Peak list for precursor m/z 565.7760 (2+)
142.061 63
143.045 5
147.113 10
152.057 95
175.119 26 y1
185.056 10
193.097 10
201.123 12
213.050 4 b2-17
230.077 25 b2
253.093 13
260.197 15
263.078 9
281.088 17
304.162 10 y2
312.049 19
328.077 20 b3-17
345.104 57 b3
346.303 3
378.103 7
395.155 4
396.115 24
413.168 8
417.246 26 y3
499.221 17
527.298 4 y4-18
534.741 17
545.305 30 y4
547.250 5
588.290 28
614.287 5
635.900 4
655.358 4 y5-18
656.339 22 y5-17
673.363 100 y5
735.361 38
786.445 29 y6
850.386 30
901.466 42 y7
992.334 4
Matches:
* DNDIQQLER, 0.99
Chemical formula: C45H75N15O19
Precursor error: +1.0 ppm
Explained intensity: 46%
Measured neutral mass: 1129.537 Da
Residues the ladder does not order: D1-N2

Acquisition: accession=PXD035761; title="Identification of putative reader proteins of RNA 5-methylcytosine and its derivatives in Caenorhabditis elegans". Species of origin: Caenorhabditis elegans. Sample details: material: whole worm lysate, RNA bait pulldown; time: gravid adult; medium: NGM plates with E. coli HB101. Proteolysis was carried out with trypsin. Analysis was carried out on Q Exactive. Fragment m/z values are singly charged equivalents where a charge could be assigned, and as recorded otherwise.